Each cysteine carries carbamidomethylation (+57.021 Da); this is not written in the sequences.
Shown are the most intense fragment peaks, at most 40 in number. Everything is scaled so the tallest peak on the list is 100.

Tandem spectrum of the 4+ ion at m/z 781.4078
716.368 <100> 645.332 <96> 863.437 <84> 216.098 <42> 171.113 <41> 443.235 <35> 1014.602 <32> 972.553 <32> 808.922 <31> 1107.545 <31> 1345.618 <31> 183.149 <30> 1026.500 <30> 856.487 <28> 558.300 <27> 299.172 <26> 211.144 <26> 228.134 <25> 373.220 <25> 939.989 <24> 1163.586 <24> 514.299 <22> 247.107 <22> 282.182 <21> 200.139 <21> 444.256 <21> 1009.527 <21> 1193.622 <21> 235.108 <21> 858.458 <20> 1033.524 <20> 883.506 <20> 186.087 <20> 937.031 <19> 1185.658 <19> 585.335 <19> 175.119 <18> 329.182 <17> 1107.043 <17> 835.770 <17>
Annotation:
| m/z | ion |
|---|---|
| 175.12 | y1 |
| 373.22 | y3 |
| 444.26 | y4 |
| 558.30 | y5 |
| 645.33 | y6 |
| 716.37 | y7 |
| 863.44 | y8 |
| 1026.50 | y9 |
| 1345.62 | y12 |
| 1107.04 | y20++ |
| 1163.59 | y21++ |
| 171.11 | b2 |
| 186.09 | internal AN |
| 200.14 | internal NL-CO |
| 216.10 | internal TN |
| 228.13 | internal NL |
| 299.17 | internal NLA |
| 329.18 | internal TNL |
| 1107.55 | y20++ iso1 |
Peptide: AVTNLANLLGDAHIKFVGDFYFASNAPTR
Estimated confidence: probable, 90%
Monoisotopic mass: 3121.5985 Da
Intensity explained: 58%
Bond coverage: 12 of 28
Source protein: Heparanase (Dmel\CG14309, Q9VE79)
Location: 57-85
Organism: Drosophila melanogaster
Observed mass: 3121.602 Da

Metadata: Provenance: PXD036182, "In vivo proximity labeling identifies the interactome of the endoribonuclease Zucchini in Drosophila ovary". The sample was prepared from Drosophila melanogaster. Digestion was done with trypsin. The instrument in this experiment was Orbitrap Eclipse; ions were fragmented by HCD.